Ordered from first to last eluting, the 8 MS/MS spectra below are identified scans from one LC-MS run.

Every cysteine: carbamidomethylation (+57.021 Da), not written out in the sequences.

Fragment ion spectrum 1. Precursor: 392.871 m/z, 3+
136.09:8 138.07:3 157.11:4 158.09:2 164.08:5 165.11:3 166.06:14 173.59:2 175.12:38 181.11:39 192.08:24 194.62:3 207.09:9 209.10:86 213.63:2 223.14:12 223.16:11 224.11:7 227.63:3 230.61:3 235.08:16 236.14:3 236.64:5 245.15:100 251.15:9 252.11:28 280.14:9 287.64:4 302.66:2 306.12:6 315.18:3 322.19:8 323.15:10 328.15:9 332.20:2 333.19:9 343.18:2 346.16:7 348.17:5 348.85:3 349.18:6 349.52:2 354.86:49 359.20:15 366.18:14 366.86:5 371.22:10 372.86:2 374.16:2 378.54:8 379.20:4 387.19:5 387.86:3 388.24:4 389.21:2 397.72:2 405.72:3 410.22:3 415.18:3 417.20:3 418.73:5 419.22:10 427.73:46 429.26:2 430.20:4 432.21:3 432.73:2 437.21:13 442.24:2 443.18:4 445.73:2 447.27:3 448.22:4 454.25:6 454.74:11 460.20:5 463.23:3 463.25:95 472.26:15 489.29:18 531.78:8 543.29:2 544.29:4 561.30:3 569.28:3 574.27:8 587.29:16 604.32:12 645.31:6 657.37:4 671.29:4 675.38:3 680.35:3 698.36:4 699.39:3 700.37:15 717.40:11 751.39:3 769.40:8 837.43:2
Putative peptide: [Carbamyl]-AHAHLDTGRR
Chance of being right: 99%
Other possibilities: none in contention
Peak labels: y(4)++ (245.15), y(8)++ (463.25), internal HA (209.10), y(9)+++ (354.86), y(7)++ (427.73), internal HA-CO (181.11), y(1) (175.12), b(2) (252.11), y(4) (489.29), y(5)-NH3 (587.29), y(6)++ (359.20), y(4)-NH3 (472.26), y(6)-NH3 (700.37), internal HLD (366.18), internal AHLD (437.21), y(5) (604.32), internal HL-CO (223.16), y(6) (717.40), y(8)-NH3++ (454.74), b(3) (323.15), y(7)-NH3++ (419.22), y(3)-NH3 (371.22), internal HL (251.15), y(9)++ (531.78), internal AHL (322.19), a(2) (224.11), internal HAH (346.16), y(8)-H2O++ (454.25), precursor-NH3+++ (387.19), y(4)-NH3++ (236.64), y(7)-H2O++ (418.73), b(4) (460.20), y(3) (388.24), internal DTGR (430.20), y(1)-H2O (157.11), y(4)-H2O++ (236.14), internal TGR (315.18), y(6)-H2O (699.39), a(4) (432.21), b(4)++ (230.61), y(3)++ (194.62), y(7)-NH3 (837.43), y(1)-NH3 (158.09), y(5)++ (302.66)

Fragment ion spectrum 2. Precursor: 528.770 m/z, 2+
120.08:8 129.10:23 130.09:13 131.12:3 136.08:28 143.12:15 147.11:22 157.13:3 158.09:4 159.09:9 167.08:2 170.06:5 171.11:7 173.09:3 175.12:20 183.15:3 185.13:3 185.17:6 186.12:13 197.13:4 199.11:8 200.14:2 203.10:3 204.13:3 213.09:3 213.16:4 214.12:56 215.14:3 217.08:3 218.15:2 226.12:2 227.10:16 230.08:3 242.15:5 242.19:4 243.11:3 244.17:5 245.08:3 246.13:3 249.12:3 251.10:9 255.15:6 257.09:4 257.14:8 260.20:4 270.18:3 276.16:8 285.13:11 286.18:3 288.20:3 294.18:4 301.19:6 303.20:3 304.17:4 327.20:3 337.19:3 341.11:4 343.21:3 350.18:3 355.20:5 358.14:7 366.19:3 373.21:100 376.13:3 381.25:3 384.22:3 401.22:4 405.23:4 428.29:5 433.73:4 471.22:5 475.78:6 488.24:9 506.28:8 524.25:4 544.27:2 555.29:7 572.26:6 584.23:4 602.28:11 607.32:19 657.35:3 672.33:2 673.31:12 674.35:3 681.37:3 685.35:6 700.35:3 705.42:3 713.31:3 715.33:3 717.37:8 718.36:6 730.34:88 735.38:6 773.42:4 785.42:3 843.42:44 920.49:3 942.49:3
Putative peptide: [Carbamyl]-AVLGANDPEK
Chance of being right: 99%
Other possibilities: none in contention
Peak labels: y(3) (373.21), y(7) (730.34), b(2) (214.12), y(8) (843.42), y(1)-H2O (129.10), y(1) (147.11), internal PE (227.10), internal LG-CO (143.12), a(2) (186.12), y(1)-NH3 (130.09), y(6) (673.31), y(5) (602.28), y(4) (488.24), y(2) (276.16), internal PE-CO (199.11), internal LG (171.11), internal GAND (358.14), internal VL-CO (185.17), y(3)-H2O (355.20), internal LGA (242.15), internal VL (213.16), y(9) (942.49), internal ND (230.08), internal GAN (243.11), internal VLG (270.18), internal DP (213.09), b(4) (384.22), b(3) (327.20), y(7)-NH3 (713.31)

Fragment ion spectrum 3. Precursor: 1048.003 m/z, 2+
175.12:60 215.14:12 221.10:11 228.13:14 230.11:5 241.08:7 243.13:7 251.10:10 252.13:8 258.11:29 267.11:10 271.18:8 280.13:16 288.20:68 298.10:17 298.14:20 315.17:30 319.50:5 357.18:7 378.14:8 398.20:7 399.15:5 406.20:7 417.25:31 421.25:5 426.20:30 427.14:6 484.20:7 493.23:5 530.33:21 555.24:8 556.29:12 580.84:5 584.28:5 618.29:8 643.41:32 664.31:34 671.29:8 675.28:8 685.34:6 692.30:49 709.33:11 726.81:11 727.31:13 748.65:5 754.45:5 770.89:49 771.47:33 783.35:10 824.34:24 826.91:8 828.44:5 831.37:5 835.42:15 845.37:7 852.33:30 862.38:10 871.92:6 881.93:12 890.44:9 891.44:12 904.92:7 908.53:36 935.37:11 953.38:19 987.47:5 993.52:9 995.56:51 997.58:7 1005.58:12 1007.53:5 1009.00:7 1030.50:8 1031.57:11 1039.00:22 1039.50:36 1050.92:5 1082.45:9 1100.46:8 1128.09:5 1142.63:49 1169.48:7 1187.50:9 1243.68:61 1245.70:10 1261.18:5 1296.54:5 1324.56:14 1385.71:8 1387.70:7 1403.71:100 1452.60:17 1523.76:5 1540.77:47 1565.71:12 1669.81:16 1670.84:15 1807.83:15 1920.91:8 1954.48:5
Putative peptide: [Gln->pyro-Glu]-QSVQEHCTFSHQLLELR
Chance of being right: 99%
Other possibilities: none in contention
Peak labels: y(11) (1403.71), y(2) (288.20), y(10) (1243.68), y(1) (175.12), y(8) (995.56), y(9) (1142.63), y(12)++ (770.89), b(6) (692.30), y(12) (1540.77), precursor-NH3++ (1039.50), y(7) (908.53), a(6) (664.31), y(6) (771.47), y(5) (643.41), y(3) (417.25), internal SVQ (315.17), b(4) (426.20), b(7) (852.33), internal QE (258.11), a(7) (824.34), precursor-H2O++ (1039.00), y(4) (530.33), b(3) (298.14), b(8) (953.38), b(12) (1452.60), internal HC (298.10), y(13) (1669.81), b(3)-H2O (280.13), y(13)++ (835.42), internal VQ (228.13), b(12)++ M+1 (727.31), internal LE-CO (215.14), b(8)-H2O (935.37), b(12)++ (726.81), b(13)++ (783.35), internal EH (267.11), y(14)-H2O++ (890.44), b(9)-H2O (1082.45), b(10) (1187.50), b(16) (1920.91), b(6)-NH3 (675.28), b(9) (1100.46), y(11)-H2O (1385.71), b(5) (555.24), y(2)-NH3 (271.18), b(10)-H2O (1169.48), internal VQE (357.18), a(4) (398.20), internal LE (243.13), internal EHC (427.14), y(6)-NH3 (754.45), internal QE-CO (230.11), y(12)-NH3 (1523.76), internal HCT (399.15), b(14)-NH3++ (831.37)

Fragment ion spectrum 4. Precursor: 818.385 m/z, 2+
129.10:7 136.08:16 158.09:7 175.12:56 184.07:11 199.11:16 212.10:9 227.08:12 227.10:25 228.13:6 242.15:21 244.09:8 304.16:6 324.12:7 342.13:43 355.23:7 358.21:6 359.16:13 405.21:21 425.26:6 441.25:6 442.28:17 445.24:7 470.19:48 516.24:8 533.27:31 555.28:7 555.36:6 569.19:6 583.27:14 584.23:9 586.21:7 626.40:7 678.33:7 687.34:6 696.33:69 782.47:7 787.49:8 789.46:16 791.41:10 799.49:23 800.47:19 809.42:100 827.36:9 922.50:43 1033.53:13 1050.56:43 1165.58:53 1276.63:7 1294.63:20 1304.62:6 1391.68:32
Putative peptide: [Carbamyl]-SNPEDQILYQTER
Chance of being right: 99%
Other possibilities: none in contention
Peak labels: y(6) (809.42), y(5) (696.33), y(1) (175.12), y(9) (1165.58), internal PEDQ (470.19), y(8) (1050.56), y(7) (922.50), internal PED (342.13), y(11) (1391.68), y(4) (533.27), internal PE (227.10), internal QI (242.15), y(3) (405.21), y(10) (1294.63), internal PE-CO (199.11), immonium Y (136.08), internal PEDQI (583.27), y(8)-NH3 (1033.53), internal QTE (359.16), b(2)-H2O (227.08), y(6)-H2O (791.41), b(7) (827.36), internal NP (212.10), y(4)-NH3 (516.24), internal DQ (244.09), b(5) (586.21), y(1)-NH3 (158.09), internal PED-H2O (324.12), internal QIL (355.23), b(5)-NH3 (569.19), y(11)-H2O++ (687.34), y(2) (304.16)

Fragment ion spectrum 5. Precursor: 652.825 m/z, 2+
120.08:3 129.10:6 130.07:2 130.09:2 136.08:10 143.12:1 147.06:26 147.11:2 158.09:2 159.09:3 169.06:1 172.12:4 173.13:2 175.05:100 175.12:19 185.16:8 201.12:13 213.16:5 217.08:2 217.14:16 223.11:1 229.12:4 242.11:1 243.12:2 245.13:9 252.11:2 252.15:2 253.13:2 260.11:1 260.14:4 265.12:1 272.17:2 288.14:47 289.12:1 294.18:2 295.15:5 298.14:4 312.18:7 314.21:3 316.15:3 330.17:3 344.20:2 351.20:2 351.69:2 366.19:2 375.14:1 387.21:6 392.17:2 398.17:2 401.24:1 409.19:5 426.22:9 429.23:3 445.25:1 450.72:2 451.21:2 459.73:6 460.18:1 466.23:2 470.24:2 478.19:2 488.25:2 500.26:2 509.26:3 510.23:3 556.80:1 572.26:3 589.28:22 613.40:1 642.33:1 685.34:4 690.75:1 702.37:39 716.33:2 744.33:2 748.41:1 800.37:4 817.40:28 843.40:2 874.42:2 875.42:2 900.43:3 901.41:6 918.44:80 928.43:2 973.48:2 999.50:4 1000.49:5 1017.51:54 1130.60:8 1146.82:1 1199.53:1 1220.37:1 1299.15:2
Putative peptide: [Carbamyl]-MIVTDIYNHR
Chance of being right: 99%
Other possibilities: none in contention
Peak labels: b(1) (175.05), y(7) (918.44), y(8) (1017.51), b(2) (288.14), y(5) (702.37), y(6) (817.40), a(1) (147.06), y(4) (589.28), y(1) (175.12), internal VT (201.12), immonium Y (136.08), y(3) (426.22), y(9) (1130.60), internal IV-CO (185.16), y(2) (312.18), b(3) (387.21), y(7)-NH3 (901.41), y(7)++ (459.73), internal IV (213.16), y(8)-NH3 (1000.49), y(2)-NH3 (295.15), a(2) (260.14), internal VTD-H2O (298.14), y(6)-NH3 (800.37), y(8)-H2O (999.50), y(5)-NH3 (685.34), internal DI (229.12), internal IVT (314.21), y(4)-NH3 (572.26), internal TDI (330.17), y(7)-H2O (900.43), internal VTD (316.15), y(8)++ (509.26), internal IVTD (429.23), y(5)++ (351.69), internal TD (217.08), internal VT-CO (173.13), b(4) (488.25), internal NH (252.11), y(8)-H2O++ (500.26), y(1)-NH3 (158.09), y(7)-H2O++ (450.72), b(4)-H2O (470.24), y(7)-NH3++ (451.21), y(9)-H2O++ (556.80)

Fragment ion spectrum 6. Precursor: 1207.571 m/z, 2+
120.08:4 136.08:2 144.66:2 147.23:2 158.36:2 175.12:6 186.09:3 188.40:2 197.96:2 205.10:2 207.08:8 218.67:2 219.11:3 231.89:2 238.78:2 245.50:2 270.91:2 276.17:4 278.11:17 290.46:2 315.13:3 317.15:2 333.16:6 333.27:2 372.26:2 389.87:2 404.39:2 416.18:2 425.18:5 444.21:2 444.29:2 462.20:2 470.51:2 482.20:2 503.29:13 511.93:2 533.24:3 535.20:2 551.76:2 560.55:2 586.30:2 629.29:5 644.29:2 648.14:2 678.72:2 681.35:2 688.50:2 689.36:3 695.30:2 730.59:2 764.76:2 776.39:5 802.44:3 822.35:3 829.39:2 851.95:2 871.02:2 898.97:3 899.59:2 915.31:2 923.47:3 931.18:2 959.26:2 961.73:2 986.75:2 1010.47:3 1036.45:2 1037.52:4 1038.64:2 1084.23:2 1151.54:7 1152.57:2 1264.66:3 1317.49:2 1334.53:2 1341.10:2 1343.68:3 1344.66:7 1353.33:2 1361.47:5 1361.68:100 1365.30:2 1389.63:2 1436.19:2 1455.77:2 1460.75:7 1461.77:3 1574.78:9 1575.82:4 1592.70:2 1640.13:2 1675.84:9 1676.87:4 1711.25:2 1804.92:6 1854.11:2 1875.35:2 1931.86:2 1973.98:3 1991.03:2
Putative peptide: [Carbamyl]-YAFGQETNVPLNNFSADQVTR
Chance of being right: 99%
Other possibilities: none in contention
Peak labels: y(12) (1361.68), b(2) (278.11), y(4) (503.29), y(15) (1675.84), y(14) (1574.78), b(1) (207.08), y(13) (1460.75), y(12)-NH3 (1344.66), y(10) (1151.54), internal FGQ (333.16), y(1) (175.12), y(7) (776.39), b(3) (425.18), y(2) (276.17), y(9) (1037.52), immonium F (120.08), internal GQ (186.09), internal AF (219.11), b(7)-H2O (822.35), y(12)-H2O (1343.68), y(8) (923.47), internal GQE (315.13), y(6) (689.36), b(4) (482.20), b(9)-NH3 (1036.45), immonium Y (136.08), internal GQET (416.18), y(12)++ (681.35), internal PLNNF (586.30), internal FGQE (462.20), internal FG (205.10), internal ETNV (444.21)

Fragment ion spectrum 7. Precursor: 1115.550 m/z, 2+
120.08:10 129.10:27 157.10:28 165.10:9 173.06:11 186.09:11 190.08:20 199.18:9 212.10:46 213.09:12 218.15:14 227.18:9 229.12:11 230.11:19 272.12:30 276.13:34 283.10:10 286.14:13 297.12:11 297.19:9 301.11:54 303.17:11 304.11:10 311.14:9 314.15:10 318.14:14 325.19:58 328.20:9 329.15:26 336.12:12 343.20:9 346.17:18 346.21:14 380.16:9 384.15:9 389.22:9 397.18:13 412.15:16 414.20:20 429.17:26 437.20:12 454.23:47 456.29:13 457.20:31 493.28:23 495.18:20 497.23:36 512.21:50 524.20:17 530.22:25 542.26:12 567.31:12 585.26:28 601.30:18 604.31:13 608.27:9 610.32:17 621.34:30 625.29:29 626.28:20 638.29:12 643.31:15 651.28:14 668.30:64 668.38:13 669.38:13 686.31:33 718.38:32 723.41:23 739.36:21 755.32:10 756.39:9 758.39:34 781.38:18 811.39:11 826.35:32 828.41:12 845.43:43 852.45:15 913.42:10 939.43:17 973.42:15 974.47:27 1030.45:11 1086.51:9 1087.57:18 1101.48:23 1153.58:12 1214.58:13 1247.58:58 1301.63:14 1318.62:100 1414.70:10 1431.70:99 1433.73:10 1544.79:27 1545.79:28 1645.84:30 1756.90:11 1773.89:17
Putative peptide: [Carbamyl]-IDGQQTIIACIESHQFQAK
Chance of being right: 99%
Other possibilities: none in contention
Peak labels: y(11) (1318.62), y(12) (1431.70), b(6)-H2O (668.30), internal QTI-H2O (325.19), y(10) (1247.58), internal DGQ (301.11), internal QT-H2O (212.10), y(7) (845.43), internal QF (276.13), y(6) (758.39), b(6) (686.31), b(4) (457.20), y(14) (1645.84), y(5) (621.34), b(2) (272.12), b(5) (585.26), y(13) M+1 (1545.79), b(1) (157.10), y(8) (974.47), a(1) (129.10), y(13) (1544.79), b(3) (329.15), internal DGQQ (429.17), y(4) (493.28), internal QT (230.11), b(7)-H2O (781.38), y(15) (1773.89), y(3) (346.21), y(2) (218.15), y(5)-NH3 (604.31), internal DG (173.06), internal GQ (186.09), immonium F (120.08), internal GQQ (314.15), internal QTI (343.20), b(3)-H2O (311.14), internal II-CO (199.18), y(3)-H2O (328.20), internal II (227.18)

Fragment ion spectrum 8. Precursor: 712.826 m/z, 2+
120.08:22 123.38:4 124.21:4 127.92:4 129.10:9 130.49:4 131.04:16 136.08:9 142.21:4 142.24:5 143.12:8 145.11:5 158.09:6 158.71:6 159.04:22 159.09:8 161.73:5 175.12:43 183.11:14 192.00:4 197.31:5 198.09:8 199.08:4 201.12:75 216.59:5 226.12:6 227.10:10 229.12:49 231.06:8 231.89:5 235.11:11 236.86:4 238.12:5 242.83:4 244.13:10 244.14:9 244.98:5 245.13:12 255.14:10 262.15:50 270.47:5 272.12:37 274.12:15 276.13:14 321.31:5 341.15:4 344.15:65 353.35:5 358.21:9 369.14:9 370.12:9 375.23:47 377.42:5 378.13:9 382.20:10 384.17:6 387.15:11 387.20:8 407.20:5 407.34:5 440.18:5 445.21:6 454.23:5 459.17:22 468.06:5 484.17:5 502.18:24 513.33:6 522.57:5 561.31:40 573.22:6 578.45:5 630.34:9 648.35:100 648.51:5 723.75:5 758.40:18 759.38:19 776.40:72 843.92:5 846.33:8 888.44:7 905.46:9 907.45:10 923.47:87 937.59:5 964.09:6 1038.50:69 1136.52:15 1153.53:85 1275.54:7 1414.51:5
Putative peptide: [Carbamyl]-DLDDFQSWLSR
Chance of being right: 99%
Other possibilities: none in contention
Peak labels: y(5) (648.35), y(7) (923.47), y(9) (1153.53), internal LS (201.12), y(6) (776.40), y(8) (1038.50), internal LDD (344.15), y(2) (262.15), internal LD (229.12), y(3) (375.23), y(1) (175.12), y(4) (561.31), b(2) (272.12), b(4) (502.18), b(1) (159.04), immonium F (120.08), y(6)-NH3 (759.38), y(6)-H2O (758.40), a(1) (131.04), internal SW (274.12), internal FQ (276.13), internal LS-H2O (183.11), y(2)-NH3 (245.13), b(3) (387.15), a(2) (244.13), y(2)-H2O (244.14), y(5)-H2O (630.34), internal DDF (378.13), b(3)-H2O (369.14), y(3)-NH3 (358.21), y(7)-H2O (905.46), immonium W (159.09), internal DD (231.06), b(7)-H2O (846.33), internal SWL (387.20), y(1)-NH3 (158.09), b(4)-H2O (484.17)

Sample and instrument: Material from Homo sapiens was analysed. Experimental condition: clinical group: histologically normal; time: adult; material: monocytes; extract: basic reversed-phase peptide fractionation; method: basic reversed-phase fractionation, LTQ Orbitrap Elite; fraction: 15. Protein cleavage by trypsin. Peptide fragmentation: HCD.